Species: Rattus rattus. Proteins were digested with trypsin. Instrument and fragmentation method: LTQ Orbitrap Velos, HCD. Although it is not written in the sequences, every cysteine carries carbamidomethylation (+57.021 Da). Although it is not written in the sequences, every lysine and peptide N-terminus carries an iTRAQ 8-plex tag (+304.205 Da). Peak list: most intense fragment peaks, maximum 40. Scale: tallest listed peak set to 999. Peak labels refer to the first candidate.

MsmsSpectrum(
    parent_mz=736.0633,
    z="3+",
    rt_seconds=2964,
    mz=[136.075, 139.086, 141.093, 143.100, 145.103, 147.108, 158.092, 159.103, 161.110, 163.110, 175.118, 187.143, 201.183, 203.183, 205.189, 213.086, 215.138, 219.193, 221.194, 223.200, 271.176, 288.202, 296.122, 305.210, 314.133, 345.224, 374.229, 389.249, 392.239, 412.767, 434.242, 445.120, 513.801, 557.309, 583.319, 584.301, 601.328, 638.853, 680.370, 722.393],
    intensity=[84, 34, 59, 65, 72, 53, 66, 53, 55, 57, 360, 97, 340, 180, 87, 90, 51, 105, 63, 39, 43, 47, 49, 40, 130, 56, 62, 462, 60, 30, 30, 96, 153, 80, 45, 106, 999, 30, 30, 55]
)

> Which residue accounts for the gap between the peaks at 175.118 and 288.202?
Here the gap is 113.084, a match for leucine or isoleucine (L/I) with its residue mass of 113.084.

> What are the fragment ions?
  175.118 y1 +R
  288.202 y2 +L
  389.249 y3 +T
  601.328 y5 +PD
  392.239 b1 +S
  412.767 b2^2+ +K
  513.801 b4^2+ +SD
  557.309 b5^2+ +S
  638.853 b6^2+ +Y
  158.092 y1-17
  271.176 y2-17
  583.319 y5-18
  584.301 y5-17
  680.370 b7-18^2+
  187.143 TL-28 internal
  213.086 DP internal
  215.138 TL internal
  296.122 PDT-18 internal
  314.133 PDT internal
  722.393 KSDS internal
  136.075 Y immonium
  305.210 whole tag

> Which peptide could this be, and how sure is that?
SKSDSYTLDPDTLR
Match confidence: 99%

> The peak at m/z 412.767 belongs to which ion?
The peak at m/z 412.767 is the ion b2^2+, which here means the first 2 residues (SK), charge 2+.